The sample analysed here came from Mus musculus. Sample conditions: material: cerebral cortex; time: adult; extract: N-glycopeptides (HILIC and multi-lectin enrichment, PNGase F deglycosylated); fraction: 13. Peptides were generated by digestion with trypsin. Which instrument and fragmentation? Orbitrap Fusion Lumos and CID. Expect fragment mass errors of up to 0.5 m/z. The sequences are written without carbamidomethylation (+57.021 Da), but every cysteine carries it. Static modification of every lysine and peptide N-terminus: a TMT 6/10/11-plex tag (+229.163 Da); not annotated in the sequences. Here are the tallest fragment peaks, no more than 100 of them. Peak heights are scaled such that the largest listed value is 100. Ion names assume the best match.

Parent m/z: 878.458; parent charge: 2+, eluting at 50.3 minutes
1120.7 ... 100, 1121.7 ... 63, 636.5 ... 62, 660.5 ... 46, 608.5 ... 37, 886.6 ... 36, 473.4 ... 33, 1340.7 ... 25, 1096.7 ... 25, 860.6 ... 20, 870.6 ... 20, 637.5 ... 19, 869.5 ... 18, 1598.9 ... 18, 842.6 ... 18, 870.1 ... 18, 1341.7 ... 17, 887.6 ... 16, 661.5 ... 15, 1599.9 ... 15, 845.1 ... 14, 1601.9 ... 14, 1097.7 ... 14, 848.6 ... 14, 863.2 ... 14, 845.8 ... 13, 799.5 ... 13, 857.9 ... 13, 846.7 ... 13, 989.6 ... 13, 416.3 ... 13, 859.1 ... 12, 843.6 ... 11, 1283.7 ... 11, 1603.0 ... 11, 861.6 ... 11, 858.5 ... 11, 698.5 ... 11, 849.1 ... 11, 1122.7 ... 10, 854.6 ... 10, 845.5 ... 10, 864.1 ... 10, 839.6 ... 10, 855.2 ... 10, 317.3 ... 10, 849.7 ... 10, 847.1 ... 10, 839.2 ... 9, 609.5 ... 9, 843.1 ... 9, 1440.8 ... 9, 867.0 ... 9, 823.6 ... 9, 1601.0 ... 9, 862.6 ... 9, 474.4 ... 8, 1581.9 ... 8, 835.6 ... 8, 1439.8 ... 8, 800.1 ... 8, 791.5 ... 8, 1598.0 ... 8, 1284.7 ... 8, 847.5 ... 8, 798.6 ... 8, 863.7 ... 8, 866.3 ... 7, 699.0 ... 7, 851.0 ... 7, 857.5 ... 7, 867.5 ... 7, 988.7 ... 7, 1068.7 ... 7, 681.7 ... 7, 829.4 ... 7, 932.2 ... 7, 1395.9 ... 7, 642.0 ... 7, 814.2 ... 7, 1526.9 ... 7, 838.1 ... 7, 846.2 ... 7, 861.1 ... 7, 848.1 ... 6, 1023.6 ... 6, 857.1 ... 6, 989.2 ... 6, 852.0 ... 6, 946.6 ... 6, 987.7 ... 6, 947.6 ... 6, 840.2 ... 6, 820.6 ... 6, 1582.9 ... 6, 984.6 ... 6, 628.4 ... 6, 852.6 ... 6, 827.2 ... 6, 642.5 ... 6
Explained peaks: b(1) = 317.3, b(2) = 416.3, b(3) = 473.4, y(3) = 474.4, a(4) = 608.5, b(4) = 636.5, b(4) M+1 = 637.5, y(4) = 660.5, y(4) M+1 = 661.5, b(10)^2 = 698.5, b(11)^2 = 791.5, a(6) = 842.6, b(6)-H2O = 852.6, b(6) = 870.6, y(6) = 886.6, y(6) M+1 = 887.6, y(7) = 1023.6, a(8) = 1068.7, b(8) = 1096.7, b(8) M+1 = 1097.7, y(8) = 1120.7, y(8) M+1 = 1121.7, y(9) = 1283.7, y(9) M+1 = 1284.7, y(10) = 1340.7, y(10) M+1 = 1341.7, b(10) = 1395.9, y(11) = 1439.8, y(11) M+1 = 1440.8, b(11) = 1581.9, b(11) M+1 = 1582.9
Assignment: SVGYPHPEWIWR, almost certain, 99%
Modified residues: only the fixed ones
Matched intensity: 51%
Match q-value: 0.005
From protein: Neuroplastin (Nptn, P97300)
Position in protein: 260-271
Species: Mus musculus
Residues whose order the peaks leave open: P7-E8